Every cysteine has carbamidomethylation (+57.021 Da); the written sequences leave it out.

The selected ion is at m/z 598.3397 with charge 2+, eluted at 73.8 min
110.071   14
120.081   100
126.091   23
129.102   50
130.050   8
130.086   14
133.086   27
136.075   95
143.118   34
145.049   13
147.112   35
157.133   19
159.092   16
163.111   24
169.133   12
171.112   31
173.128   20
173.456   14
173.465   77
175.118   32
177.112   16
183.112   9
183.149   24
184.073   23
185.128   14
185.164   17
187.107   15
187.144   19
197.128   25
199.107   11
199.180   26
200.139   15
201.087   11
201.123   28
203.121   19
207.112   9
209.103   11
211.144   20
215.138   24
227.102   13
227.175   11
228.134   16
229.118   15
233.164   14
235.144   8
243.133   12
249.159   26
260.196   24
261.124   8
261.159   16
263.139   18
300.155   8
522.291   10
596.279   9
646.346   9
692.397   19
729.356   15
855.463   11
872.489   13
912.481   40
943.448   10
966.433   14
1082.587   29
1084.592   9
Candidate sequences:
1. LGLGYGLFDLK | firm, 99%
Elemental formula: C58H90N12O15; Monoisotopic mass: 1194.6649 Da; Bond coverage: 8 of 10; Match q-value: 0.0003; Precursor neutral mass: 1194.665 Da
Fragment matches: immonium F 120.081 | y1-H2O 129.102 | y1-NH3 130.086 | immonium Y 136.075 | a2 143.118 | y1 147.112 | b2 171.112 | int GLG 228.134 | y2 260.196 | y4 522.291 | y6 692.397 | y7 855.463 | y8 912.481 | y10 1082.587

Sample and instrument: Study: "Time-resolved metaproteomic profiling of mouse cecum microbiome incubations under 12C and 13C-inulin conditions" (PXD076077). Peptides were produced with trypsin as the protease. Instrument used: Orbitrap Fusion. Fragmentation used: HCD.